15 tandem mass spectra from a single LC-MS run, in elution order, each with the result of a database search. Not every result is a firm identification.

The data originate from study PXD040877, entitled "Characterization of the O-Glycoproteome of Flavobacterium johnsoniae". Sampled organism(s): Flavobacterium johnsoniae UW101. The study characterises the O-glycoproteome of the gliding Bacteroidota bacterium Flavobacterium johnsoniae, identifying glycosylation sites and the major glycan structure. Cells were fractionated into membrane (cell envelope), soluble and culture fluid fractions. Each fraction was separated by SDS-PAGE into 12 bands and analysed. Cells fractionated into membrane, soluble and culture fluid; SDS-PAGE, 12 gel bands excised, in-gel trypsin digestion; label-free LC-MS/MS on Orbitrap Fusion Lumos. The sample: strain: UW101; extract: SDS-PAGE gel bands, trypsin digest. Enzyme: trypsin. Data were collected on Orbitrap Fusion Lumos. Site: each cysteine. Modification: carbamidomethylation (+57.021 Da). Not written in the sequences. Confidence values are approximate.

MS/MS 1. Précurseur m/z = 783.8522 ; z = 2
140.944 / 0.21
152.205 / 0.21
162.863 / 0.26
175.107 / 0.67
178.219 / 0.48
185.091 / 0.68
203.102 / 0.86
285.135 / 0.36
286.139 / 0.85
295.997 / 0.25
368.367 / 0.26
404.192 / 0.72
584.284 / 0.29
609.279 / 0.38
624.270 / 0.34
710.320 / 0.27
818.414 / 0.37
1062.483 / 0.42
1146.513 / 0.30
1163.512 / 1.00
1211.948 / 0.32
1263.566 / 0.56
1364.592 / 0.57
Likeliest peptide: TTTSNEDKASQHFT - 0.90
Peak identities: y3 (404.192) | y7 (818.414) | y9 (1062.483) | y11 (1263.566) | y12 (1364.592) | b2 (203.102) | b11 (1163.512) | b2-H2O (185.091) | b3-H2O (286.139) | a2 (175.107) | internal-HF (285.135)

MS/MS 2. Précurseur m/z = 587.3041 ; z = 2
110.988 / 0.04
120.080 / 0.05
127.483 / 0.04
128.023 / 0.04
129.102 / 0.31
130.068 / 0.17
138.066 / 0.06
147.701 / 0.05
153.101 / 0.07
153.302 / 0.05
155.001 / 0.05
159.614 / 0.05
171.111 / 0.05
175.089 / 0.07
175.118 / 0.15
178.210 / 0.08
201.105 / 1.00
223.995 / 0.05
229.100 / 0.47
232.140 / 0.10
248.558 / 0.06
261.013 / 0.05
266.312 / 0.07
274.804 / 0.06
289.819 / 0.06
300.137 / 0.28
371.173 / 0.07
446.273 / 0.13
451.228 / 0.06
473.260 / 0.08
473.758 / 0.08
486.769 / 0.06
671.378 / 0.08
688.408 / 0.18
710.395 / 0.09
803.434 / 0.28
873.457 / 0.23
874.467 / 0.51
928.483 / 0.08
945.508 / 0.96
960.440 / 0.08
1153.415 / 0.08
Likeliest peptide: (+26)-AMAADNKTIGR - 0.80; something unlisted - 0.20
Peak identities: y1 (175.118) | y2 (232.140) | y4 (446.273) | y6 (688.408) | y7 (803.434) | y8 (874.467) | y9 (945.508) | y9++ (473.260) | b2 (229.100) | b3 (300.137) | b4 (371.173) | y6-NH3 (671.378) | y9-NH3 (928.483) | a2 (201.105) | internal-IG (171.111) | y9++ isotope (473.758)

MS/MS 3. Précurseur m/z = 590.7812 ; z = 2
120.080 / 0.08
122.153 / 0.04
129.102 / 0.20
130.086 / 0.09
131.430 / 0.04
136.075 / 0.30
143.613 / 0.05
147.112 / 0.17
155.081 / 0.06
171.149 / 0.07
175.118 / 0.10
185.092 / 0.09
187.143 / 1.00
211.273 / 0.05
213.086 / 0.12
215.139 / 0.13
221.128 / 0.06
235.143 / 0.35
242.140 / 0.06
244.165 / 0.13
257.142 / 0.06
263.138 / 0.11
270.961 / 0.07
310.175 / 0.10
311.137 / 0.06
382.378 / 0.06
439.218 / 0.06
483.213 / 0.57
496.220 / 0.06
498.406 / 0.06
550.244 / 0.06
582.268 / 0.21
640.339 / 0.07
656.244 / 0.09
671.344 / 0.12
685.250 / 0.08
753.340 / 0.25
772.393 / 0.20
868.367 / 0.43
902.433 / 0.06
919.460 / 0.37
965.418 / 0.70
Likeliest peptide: TLPDANEEYK via the M+1 peak - 0.99
Peak identities: y1 (147.112) | y2 (310.175) | y3 (439.218) | y6 (753.340) | y7 (868.367) | y8 (965.418) | y8++ (483.213) | b2 (215.139) | y1-H2O (129.102) | y1-NH3 (130.086) | y4-H2O (550.244) | a2 (187.143) | internal-PD-CO (185.092) | internal-PD (213.086) | imm(Y) (136.075)

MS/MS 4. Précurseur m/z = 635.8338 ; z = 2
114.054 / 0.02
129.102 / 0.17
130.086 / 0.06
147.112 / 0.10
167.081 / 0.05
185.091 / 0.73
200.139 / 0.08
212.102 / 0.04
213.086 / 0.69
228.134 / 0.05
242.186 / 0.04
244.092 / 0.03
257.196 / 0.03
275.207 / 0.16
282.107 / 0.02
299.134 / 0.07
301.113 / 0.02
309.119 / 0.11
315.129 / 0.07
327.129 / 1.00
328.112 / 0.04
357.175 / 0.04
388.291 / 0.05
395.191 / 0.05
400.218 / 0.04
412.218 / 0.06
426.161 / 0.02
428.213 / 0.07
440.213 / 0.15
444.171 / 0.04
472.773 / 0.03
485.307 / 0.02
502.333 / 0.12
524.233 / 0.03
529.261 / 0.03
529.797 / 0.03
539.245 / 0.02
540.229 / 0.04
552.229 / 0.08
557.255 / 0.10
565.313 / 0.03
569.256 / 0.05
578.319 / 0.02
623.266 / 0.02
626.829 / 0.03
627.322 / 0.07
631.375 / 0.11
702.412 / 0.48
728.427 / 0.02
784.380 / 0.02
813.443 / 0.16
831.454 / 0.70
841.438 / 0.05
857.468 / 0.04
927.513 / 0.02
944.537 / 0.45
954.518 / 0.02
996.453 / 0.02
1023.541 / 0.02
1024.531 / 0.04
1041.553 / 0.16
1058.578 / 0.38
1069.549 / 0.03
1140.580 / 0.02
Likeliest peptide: (+26)-DANLEAENIKK - 0.85; something unlisted - 0.15
Peak identities: y1 (147.112) | y2 (275.207) | y3 (388.291) | y4 (502.333) | y5 (631.375) | y6 (702.412) | y7 (831.454) | y8 (944.537) | y8++ (472.773) | y9 (1058.578) | y9++ (529.797) | y10++ (565.313) | b2 (213.086) | b3 (327.129) | b4 (440.213) | b5 (569.256) | b9 (996.453) | y1-H2O (129.102) | y1-NH3 (130.086) | y2-H2O (257.196) | y4-NH3 (485.307) | y7-H2O (813.443) | y8-NH3 (927.513) | y9-NH3 (1041.553) | b3-H2O (309.119) | b5-NH3 (552.229) | b6-NH3 (623.266) | a1 (114.054) | a2 (185.091) | a3 (299.134) | a4 (412.218) | precursor-H2O++ (626.829) | precursor-NH3++ (627.322) | internal-NL-CO (200.139) | internal-NL (228.134) | internal-IK (242.186) | internal-EN (244.092) | internal-AEN (315.129) | internal-NLE (357.175) | internal-ANLE (428.213) | internal-EAEN (444.171)

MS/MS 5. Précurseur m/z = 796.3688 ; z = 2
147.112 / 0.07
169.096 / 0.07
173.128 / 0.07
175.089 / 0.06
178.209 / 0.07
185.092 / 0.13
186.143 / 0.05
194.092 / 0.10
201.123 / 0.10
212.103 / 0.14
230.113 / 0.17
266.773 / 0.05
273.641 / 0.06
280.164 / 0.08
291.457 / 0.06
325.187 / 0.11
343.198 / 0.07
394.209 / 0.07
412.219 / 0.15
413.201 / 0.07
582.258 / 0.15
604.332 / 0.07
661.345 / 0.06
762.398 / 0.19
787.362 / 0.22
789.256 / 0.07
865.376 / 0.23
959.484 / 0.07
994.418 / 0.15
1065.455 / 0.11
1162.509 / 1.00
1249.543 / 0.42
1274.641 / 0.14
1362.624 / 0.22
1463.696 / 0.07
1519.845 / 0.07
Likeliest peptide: QTLSPAEQEEW(kyn)NR - 0.80; something unlisted - 0.20
Peak identities: y6 (865.376) | y7 (994.418) | y8 (1065.455) | y9 (1162.509) | y10 (1249.543) | y11 (1362.624) | b2 (230.113) | b3 (343.198) | b2-H2O (212.103) | b3-H2O (325.187) | b4-H2O (412.219) | b4-NH3 (413.201) | precursor-H2O++ (787.362) | internal-PA (169.096) | internal-LS-CO (173.128) | internal-SP (185.092) | internal-LS (201.123)

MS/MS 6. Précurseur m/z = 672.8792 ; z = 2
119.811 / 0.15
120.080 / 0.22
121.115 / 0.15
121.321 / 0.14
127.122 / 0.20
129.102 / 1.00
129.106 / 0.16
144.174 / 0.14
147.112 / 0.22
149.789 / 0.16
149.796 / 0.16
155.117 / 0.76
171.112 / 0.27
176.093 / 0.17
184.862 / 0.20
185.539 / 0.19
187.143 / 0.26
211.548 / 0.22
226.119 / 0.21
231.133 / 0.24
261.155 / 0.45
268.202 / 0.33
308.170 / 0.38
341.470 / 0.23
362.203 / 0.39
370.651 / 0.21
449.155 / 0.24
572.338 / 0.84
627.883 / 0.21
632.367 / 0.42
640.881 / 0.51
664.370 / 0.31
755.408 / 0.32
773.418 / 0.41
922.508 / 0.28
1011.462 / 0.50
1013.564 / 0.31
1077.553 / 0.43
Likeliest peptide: (+26)-KISM(ox)ASIPLTNK - 0.80; something unlisted - 0.20
Peak identities: y1 (147.112) | y2 (261.155) | y3 (362.203) | y5 (572.338) | y10 (1077.553) | b1 (155.117) | b2 (268.202) | b7 (773.418) | y1-H2O (129.102) | y10-CH4SO (1013.564) | b7-H2O (755.408) | a1 (127.122) | precursor-CH4SO++ (640.881) | precursor-NH3++ (664.370)

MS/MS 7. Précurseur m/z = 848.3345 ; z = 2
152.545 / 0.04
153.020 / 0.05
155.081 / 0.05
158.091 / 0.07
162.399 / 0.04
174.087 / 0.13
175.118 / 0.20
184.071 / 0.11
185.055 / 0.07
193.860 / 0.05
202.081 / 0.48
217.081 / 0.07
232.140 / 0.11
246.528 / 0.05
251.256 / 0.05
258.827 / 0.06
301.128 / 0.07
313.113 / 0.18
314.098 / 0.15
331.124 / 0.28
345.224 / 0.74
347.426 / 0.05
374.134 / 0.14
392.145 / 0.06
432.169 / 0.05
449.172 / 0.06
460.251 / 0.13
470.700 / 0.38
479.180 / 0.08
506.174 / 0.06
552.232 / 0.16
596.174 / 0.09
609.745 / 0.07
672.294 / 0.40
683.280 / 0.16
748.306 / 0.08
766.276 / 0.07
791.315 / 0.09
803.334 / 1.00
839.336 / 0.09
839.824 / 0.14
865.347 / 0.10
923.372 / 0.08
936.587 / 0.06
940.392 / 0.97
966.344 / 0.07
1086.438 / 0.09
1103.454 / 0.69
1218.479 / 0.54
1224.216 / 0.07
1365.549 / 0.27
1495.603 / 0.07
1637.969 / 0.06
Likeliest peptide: NSEFDYHMN(-nh3)DDLGR - 0.75; something unlisted - 0.25
Peak identities: y1 (175.118) | y2 (232.140) | y3 (345.224) | y4 (460.251) | y6 (672.294) | y7 (803.334) | y8 (940.392) | y8++ (470.700) | y9 (1103.454) | y9++ (552.232) | y10 (1218.479) | y10++ (609.745) | y11 (1365.549) | y11++ (683.280) | y13++ (791.315) | b2 (202.081) | b3 (331.124) | y1-NH3 (158.091) | y8-NH3 (923.372) | y9-NH3 (1086.438) | b2-H2O (184.071) | b2-NH3 (185.055) | b3-H2O (313.113) | b3-NH3 (314.098) | a2 (174.087) | precursor-H2O++ (839.336) | precursor-NH3++ (839.824) | internal-SE (217.081) | internal-YH (301.128) | internal-EFD-H2O (374.134) | internal-EFD (392.145) | internal-YHM (432.169) | internal-SEFD (479.180)

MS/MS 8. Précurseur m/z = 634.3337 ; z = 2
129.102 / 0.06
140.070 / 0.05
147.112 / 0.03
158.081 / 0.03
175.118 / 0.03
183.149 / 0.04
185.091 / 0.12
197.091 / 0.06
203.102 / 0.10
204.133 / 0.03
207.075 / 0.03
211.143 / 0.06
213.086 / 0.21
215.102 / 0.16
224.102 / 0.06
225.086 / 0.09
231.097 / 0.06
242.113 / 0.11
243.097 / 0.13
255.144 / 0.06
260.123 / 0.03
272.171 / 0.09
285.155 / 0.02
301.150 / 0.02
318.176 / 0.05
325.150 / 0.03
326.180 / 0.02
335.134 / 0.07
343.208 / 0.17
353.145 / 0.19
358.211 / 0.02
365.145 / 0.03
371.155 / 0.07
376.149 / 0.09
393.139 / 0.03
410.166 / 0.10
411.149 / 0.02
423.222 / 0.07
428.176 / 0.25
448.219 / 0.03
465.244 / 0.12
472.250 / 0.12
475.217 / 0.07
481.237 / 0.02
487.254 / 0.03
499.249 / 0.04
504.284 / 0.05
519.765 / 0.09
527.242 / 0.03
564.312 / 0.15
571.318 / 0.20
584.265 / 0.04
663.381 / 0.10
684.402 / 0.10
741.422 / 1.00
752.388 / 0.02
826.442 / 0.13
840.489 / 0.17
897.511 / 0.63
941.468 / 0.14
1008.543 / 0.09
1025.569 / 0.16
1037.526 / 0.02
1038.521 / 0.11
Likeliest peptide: (+26)-ESQGVGLVEAPR - 0.85; something unlisted - 0.15
Peak identities: y1 (175.118) | y2 (272.171) | y3 (343.208) | y4 (472.250) | y5 (571.318) | y6 (684.402) | y7 (741.422) | y8 (840.489) | y9 (897.511) | y10 (1025.569) | b2 (243.097) | b3 (371.155) | b4 (428.176) | b5 (527.242) | b6 (584.265) | y2-NH3 (255.144) | y3-NH3 (326.180) | y10-NH3 (1008.543) | y10-H2O++ (504.284) | b2-H2O (225.086) | b3-H2O (353.145) | b4-H2O (410.166) | b4-NH3 (411.149) | a2 (215.102) | a5 (499.249) | internal-QGV (285.155)

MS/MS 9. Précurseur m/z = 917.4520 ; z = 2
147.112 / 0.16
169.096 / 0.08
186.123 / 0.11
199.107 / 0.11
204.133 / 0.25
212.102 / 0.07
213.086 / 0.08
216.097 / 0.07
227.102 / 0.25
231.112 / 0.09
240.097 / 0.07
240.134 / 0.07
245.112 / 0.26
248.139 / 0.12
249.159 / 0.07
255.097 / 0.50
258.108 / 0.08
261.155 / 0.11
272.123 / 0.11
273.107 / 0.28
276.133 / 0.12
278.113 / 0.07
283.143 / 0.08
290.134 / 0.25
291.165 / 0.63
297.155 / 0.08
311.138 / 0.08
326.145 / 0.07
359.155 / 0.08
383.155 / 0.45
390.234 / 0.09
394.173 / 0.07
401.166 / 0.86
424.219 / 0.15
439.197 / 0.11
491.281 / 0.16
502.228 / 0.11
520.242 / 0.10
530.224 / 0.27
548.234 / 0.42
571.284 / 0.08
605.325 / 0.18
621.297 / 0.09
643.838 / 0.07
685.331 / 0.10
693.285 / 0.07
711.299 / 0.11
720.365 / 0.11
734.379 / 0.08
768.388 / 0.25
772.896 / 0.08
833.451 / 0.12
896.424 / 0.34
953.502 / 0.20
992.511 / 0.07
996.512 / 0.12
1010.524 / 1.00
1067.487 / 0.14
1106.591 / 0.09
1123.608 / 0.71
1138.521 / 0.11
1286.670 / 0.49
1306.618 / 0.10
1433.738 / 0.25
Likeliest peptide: (ac)-TEQFYLGGKYNTVSGK - 0.90
Peak identities: y1 (147.112) | y2 (204.133) | y3 (291.165) | y4 (390.234) | y5 (491.281) | y6 (605.325) | y7 (768.388) | y9 (953.502) | y10 (1010.524) | y11 (1123.608) | y12 (1286.670) | y12++ (643.838) | y13 (1433.738) | b2 (273.107) | b3 (401.166) | b4 (548.234) | b5 (711.299) | y2-H2O (186.123) | y10-H2O (992.511) | y14-NH3++ (772.896) | b2-H2O (255.097) | b3-H2O (383.155) | b4-H2O (530.224) | b5-H2O (693.285) | a2 (245.112) | a4 (520.242) | internal-NT (216.097) | internal-EQ-H2O (240.097) | internal-QF-CO (248.139) | internal-EQ (258.108) | internal-QF (276.133) | internal-YN (278.113) | internal-FY-CO (283.143) | internal-FY (311.138) | internal-FYL (424.219) | internal-QFY (439.197)

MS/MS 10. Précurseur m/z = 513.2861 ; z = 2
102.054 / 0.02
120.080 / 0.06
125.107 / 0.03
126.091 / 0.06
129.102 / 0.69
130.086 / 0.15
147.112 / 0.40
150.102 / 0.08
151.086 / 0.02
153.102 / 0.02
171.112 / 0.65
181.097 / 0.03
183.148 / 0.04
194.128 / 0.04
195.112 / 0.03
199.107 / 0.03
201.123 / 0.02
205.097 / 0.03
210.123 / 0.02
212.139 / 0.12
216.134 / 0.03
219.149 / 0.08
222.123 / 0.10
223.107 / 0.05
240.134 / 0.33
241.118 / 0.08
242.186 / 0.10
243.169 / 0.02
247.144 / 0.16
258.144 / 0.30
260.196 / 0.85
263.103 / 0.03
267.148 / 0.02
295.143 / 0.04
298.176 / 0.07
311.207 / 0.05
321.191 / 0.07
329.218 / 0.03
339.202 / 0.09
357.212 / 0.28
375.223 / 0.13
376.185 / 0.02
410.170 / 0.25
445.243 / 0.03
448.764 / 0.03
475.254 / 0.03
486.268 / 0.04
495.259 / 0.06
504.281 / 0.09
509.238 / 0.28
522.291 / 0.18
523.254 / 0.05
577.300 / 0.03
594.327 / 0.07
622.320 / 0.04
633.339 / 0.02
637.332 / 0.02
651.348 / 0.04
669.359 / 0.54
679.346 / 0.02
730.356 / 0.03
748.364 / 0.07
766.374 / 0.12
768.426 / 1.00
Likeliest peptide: (ac)-SKVFFDIK - 0.90
Peak identities: y1 (147.112) | y2 (260.196) | y3 (375.223) | y4 (522.291) | y5 (669.359) | y6 (768.426) | y7++ (448.764) | b2 (258.144) | b3 (357.212) | b4 (504.281) | b5 (651.348) | b6 (766.374) | y1-H2O (129.102) | y1-NH3 (130.086) | y2-H2O (242.186) | y2-NH3 (243.169) | b2-H2O (240.134) | b2-NH3 (241.118) | b3-H2O (339.202) | b4-H2O (486.268) | b5-H2O (633.339) | b6-H2O (748.364) | a1 (102.054) | a3 (329.218) | internal-VF-CO (219.149) | internal-VF (247.144) | internal-FD (263.103) | internal-FF-CO (267.148) | internal-FF (295.143) | internal-FDI (376.185) | internal-FFD (410.170) | internal-VFFD (509.238) | internal-FFDI (523.254) | imm(F) (120.080)

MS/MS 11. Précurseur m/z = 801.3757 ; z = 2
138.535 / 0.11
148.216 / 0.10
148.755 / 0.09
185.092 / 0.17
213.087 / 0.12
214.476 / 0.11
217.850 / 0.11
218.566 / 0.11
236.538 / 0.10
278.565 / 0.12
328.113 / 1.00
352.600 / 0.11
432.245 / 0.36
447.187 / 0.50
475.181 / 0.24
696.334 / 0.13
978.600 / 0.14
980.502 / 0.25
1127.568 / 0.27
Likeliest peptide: (+26)-ADDFFGTDKFPTSK - 0.40; something unlisted - 0.60
Peak identities: y4 (432.245) | y9 (980.502) | y10 (1127.568) | b2 (213.087) | b3 (328.113) | b4 (475.181) | a2 (185.092) | a4 (447.187)

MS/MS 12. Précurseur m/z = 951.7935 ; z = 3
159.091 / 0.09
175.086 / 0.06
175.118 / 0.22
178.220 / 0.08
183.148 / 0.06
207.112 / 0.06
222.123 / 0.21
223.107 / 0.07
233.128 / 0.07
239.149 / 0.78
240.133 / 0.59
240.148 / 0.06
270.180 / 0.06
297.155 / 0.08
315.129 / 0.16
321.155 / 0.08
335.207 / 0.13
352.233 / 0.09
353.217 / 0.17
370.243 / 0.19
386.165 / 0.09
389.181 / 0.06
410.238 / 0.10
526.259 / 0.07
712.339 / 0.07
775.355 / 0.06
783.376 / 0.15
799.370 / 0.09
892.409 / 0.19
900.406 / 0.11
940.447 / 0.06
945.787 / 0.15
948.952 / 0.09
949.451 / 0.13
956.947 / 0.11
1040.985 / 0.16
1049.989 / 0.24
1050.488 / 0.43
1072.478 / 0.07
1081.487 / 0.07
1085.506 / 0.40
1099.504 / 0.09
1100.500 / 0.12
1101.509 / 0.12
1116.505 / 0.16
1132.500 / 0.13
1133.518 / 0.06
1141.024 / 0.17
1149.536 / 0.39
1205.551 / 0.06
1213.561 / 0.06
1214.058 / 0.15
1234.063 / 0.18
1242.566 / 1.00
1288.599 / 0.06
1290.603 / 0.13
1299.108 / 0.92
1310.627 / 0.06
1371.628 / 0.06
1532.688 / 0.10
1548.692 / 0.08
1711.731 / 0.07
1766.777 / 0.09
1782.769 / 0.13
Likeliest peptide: QKIGEQAW(ox)IAYYNRGFEAWTSYR - 0.75; something unlisted - 0.25
Peak identities: y1 (175.118) | y4 (526.259) | y5 (712.339) | y6 (783.376) | y9 (1116.505) | y12++ (775.355) | y14++ (892.409) | y15++ (948.952) | y16++ (1049.989) | y17++ (1085.506) | y18++ (1149.536) | y19++ (1214.058) | y20++ (1242.566) | y21++ (1299.108) | b3 (370.243) | y2-NH3 (321.155) | y12-NH3 (1532.688) | y14-NH3 (1766.777) | y16-H2O++ (1040.985) | y18-NH3++ (1141.024) | y19-NH3++ (1205.551) | y20-NH3++ (1234.063) | y21-NH3++ (1290.603) | b2-H2O (239.149) | b2-NH3 (240.133) | b3-H2O (352.233) | b3-NH3 (353.217) | b4-NH3 (410.238) | b8-NH3 (940.447) | precursor-H2O+++ (945.787) | internal-GEQ (315.129) | internal-GEQA (386.165) | imm(W) (159.091) | y15++ isotope (949.451) | y16++ isotope (1050.488)

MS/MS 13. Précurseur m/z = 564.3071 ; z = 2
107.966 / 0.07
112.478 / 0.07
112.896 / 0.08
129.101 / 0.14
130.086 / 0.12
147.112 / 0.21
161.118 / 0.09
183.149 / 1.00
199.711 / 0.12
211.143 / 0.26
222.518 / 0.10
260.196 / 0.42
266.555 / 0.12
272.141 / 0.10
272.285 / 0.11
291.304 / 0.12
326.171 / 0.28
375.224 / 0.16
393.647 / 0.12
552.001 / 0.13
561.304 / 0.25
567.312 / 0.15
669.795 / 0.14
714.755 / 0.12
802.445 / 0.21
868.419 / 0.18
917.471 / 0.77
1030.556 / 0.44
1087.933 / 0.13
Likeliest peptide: PLDLQWDLK - 0.99
Peak identities: y1 (147.112) | y2 (260.196) | y3 (375.224) | y4 (561.304) | y6 (802.445) | y7 (917.471) | y8 (1030.556) | b2 (211.143) | b3 (326.171) | b5 (567.312) | b7 (868.419) | y1-H2O (129.101) | y1-NH3 (130.086) | a2 (183.149)

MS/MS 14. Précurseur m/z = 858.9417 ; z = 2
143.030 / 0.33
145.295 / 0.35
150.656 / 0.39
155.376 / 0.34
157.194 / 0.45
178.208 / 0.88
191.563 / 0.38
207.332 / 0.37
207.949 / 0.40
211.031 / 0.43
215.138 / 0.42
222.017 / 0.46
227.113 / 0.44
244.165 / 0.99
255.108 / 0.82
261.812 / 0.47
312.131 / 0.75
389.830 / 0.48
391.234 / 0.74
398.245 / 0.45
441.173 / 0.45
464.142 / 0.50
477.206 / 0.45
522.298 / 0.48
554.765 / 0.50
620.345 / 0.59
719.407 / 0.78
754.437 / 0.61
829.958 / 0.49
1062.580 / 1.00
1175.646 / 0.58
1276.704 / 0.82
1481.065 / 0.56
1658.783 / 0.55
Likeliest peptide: (+26)-NNGETLETIVTQFPK - 0.90
Peak identities: y2 (244.165) | y3 (391.234) | y5 (620.345) | y6 (719.407) | y9 (1062.580) | y10 (1175.646) | y11 (1276.704) | b2 (255.108) | b3 (312.131) | b4 (441.173) | a2 (227.113) | internal-TL (215.138)

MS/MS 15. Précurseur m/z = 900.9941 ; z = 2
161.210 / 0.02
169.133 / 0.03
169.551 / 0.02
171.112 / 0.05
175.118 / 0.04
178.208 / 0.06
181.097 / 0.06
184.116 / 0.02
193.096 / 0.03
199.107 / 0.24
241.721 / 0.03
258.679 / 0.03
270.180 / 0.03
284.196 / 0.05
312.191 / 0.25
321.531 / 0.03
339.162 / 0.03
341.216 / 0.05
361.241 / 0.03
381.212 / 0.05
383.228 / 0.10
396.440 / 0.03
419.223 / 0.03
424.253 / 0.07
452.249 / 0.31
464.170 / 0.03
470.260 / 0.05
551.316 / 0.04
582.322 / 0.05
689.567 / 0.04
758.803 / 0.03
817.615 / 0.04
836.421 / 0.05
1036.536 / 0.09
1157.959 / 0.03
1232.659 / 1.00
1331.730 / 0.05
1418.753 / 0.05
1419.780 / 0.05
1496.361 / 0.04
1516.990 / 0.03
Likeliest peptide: (ac)-VGLASVPVSLNAIYAER - 0.85; something unlisted - 0.15
Peak identities: y1 (175.118) | y7 (836.421) | y9 (1036.536) | y11 (1232.659) | y12 (1331.730) | y13 (1418.753) | b2 (199.107) | b3 (312.191) | b4 (383.228) | b5 (470.260) | b2-H2O (181.097) | b5-H2O (452.249) | b6-H2O (551.316) | a2 (171.112) | a3 (284.196) | internal-PVSLNA (582.322)